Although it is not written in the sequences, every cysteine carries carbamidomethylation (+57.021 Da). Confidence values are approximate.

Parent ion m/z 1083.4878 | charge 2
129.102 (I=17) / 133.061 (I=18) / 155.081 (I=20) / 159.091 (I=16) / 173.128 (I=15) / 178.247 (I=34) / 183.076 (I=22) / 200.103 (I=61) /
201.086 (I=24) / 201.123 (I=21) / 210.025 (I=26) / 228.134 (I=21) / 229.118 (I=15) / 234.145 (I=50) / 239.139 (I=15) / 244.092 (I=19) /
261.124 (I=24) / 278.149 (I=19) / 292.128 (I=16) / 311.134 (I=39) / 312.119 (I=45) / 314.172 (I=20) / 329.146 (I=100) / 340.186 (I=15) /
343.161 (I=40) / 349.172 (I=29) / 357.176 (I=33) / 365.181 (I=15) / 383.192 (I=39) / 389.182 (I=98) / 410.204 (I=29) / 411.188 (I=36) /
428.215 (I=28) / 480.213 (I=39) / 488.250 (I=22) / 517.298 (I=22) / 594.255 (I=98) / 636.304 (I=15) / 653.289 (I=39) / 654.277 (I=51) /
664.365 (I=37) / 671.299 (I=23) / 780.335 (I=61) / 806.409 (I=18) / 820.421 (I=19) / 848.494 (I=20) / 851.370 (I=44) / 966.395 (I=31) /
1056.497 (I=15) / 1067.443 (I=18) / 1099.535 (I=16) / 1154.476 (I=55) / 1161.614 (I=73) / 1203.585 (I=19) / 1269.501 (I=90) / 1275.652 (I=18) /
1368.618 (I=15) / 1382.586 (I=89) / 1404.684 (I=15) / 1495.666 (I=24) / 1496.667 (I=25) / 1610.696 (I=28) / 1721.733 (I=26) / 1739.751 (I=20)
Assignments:
  234.145 y2
  349.172 y3
  480.213 y4
  594.255 y5
  780.335 y6
  851.370 y7
  966.395 y8
  1067.443 y9
  1154.476 y10
  1269.501 y11
  1382.586 y12
  1495.666 y13
  1610.696 y14
  200.103 b2
  329.146 b3
  428.215 b4
  671.299 b6
  1099.535 b10
  129.102 y1-H2O
  1721.733 y15-NH3
  183.076 b2-NH3
  311.134 b3-H2O
  312.119 b3-NH3
  410.204 b4-H2O
  411.188 b4-NH3
  653.289 b6-H2O
  654.277 b6-NH3
  1368.618 b13-H2O
  201.086 internal AE
  201.123 internal EV-CO
  228.134 internal VQ
  229.118 internal EV
  244.092 internal QD
  343.161 internal VQD
  357.176 internal EVQ
  159.091 imm(W)
  1496.667 y13 iso1
Peptide call: QAEVQDIIDSTDAWNMDSK
Match confidence: very high
PTMs: none | Calculated monoisotopic mass: 2164.9583 Da | Explained intensity: 67% | Bonds covered: 16 of 18 | Protein's organism: Prevotella intermedia | Measured neutral mass: 2164.961 Da | Residues whose order the peaks leave open: Q1-A2, S18-K19

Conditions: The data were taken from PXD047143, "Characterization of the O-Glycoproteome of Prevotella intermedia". Sample source (organism): Prevotella intermedia ATCC 25611 = DSM 20706. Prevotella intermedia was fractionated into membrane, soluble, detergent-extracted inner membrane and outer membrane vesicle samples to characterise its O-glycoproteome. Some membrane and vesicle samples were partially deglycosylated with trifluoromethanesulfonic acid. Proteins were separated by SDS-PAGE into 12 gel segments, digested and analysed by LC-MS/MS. Sample details: strain: ATCC 25611. Cleavage enzyme: trypsin. MS instrument: Orbitrap Fusion Lumos.